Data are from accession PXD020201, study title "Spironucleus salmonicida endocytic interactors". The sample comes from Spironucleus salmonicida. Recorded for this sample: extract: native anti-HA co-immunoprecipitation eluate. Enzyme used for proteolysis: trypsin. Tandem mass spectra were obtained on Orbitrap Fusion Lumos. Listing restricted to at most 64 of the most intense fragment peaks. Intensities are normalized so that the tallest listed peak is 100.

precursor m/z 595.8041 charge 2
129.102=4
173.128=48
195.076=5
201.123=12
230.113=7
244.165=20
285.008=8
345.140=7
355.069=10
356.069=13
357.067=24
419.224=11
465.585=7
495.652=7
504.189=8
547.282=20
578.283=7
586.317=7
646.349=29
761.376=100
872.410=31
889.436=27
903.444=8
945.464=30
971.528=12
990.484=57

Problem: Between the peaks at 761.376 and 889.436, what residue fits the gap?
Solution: They sit 128.060 apart, and that matches glutamine (Q) (residue mass 128.059).

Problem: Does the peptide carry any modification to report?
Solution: No.

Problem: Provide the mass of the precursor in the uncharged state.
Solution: 1189.594 Da, which is the difference m/z − 1.00728 multiplied by 2.

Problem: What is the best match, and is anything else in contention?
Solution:
1. SLTQDVQNSAK: high

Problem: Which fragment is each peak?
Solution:
mz,ion
761.376,y7
990.484,y9
173.128,a2
872.410,y8-NH3
646.349,y6
889.436,y8
547.282,y5
201.123,b2
419.224,y4
230.113,internal TQ
345.140,internal TQD
129.102,y1-H2O

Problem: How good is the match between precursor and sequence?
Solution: A theoretical m/z of 595.8042 puts the error at -0.2 ppm.